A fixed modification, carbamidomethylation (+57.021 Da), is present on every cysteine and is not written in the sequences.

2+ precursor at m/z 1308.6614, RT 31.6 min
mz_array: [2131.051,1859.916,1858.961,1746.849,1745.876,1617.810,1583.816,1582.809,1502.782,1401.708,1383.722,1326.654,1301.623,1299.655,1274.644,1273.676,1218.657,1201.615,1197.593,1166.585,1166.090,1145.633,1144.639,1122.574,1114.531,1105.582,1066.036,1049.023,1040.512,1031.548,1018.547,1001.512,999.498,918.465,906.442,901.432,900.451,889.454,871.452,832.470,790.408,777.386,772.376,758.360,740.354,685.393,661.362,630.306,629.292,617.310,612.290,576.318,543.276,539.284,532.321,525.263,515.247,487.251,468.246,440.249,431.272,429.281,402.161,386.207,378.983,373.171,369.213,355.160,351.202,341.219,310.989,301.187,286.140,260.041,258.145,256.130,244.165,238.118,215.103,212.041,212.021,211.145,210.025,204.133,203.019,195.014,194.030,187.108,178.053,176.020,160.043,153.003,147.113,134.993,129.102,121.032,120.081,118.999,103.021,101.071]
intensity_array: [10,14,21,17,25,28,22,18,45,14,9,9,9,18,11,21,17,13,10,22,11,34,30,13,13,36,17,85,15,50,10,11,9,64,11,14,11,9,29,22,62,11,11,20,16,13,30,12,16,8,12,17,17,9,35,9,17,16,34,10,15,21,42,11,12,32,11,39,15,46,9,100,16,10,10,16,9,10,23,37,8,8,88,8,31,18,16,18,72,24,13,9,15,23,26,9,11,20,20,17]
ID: DVASLGSQLQDTQELLQEETRQK [0.99]
Modifications: none | Monoisotopic mass: 2615.3039 Da | Backbone bonds with an ion: 19 of 22 | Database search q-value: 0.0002 | From protein: Myosin-11 (Myh11, O08638) | Location: 1309-1331 | Species: Mus musculus | Neutral mass: 2615.308 Da | Order taken from the database: D1-V2, T12-Q13, R21-Q22
Labelled peaks: 101.07 = imm(Q), 129.10 = y1-H2O+, 147.11 = y1+, 187.11 = a2+, 215.10 = b2+, 258.15 = a3+, 286.14 = b3+, 355.16 = b4-H2O+, 373.17 = b4+, 386.21 = internal LGSQ, 431.27 = y3+, 468.25 = b5-H2O+, 525.26 = b6-H2O+, 532.32 = y4+, 543.28 = b6+, 630.31 = b7+, 661.36 = y5+, 740.35 = b8-H2O+, 758.36 = b8+, 790.41 = y6+, 871.45 = b9+, 900.45 = y7-H2O+, 901.43 = y7-NH3+, 918.47 = y7+, 999.50 = b10+, 1031.55 = y8+, 1066.04 = y18++, 1114.53 = b11+, 1122.57 = y19++, 1144.64 = y9+, 1145.63 = y9+ M+1, 1166.09 = y20++, 1166.59 = y20++ M+1, 1201.62 = y21++, 1273.68 = y10+, 1299.66 = parent-H2O++, 1383.72 = y11-H2O+, 1502.78 = y12+, 1617.81 = y13+, 1745.88 = y14+, 1858.96 = y15+, 2131.05 = y18+

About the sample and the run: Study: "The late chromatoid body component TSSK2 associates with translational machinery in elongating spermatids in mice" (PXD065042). Origin (species): Mus musculus. Testis lysate in 1% Triton X-100; co-IP with anti-TSSK2 or mouse IgG on Protein G Dynabeads; on-bead digestion; nano-LC C18 40 min gradient; Q Exactive HF DDA top-10 HCD; Mascot/Proteome Discoverer search. Recorded for this sample: strain: C57BL/6; material: testis lysate; treatment: anti-TSSK2 immunoprecipitation; extract: co-immunoprecipitation on Protein G beads. Digested with trypsin. Spectra were acquired by HCD fragmentation; the instrument was Q Exactive HF.